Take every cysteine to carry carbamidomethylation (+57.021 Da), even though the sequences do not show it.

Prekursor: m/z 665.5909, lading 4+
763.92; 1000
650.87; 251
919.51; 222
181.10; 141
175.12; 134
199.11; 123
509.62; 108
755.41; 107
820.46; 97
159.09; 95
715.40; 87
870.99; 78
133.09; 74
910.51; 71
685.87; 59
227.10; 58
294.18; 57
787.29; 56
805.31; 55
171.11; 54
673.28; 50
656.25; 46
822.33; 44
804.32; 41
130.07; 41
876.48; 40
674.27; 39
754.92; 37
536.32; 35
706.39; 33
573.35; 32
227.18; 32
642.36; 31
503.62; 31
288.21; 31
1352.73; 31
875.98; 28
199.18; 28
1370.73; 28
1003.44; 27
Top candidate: WSNMATMPTLPETQAGIKEEIRR (90%)
Mods: none | Theoretical neutral mass: 2658.3258 Da | Precursor error: +3.3 ppm | Backbone bonds with an ion: 9 of 22 | Taxon: Homo sapiens | Neutral mass: 2658.334 Da
Assignments:
159.09	immonium W
171.11	internal-GI
175.12	y1
181.10	internal-PT-H2O
199.11	internal-PT
227.10	internal-PE
509.62	y13(3+)
536.32	y9(2+)
573.35	y4
642.36	y11-NH3(2+)
650.87	y11(2+)
673.28	b6-H2O
706.39	y12-H2O(2+)
715.40	y12(2+)
754.92	y13-H2O(2+)
755.41	y13-NH3(2+)
763.92	y13(2+)
804.32	b7-H2O
805.31	b7-NH3
820.46	y14(2+)
822.33	b7
870.99	y15(2+)
910.51	y16-H2O(2+)
919.51	y16(2+)

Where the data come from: The sample analysed here came from Homo sapiens. Peptides were produced with trypsin as the protease. The method of fragmentation was HCD.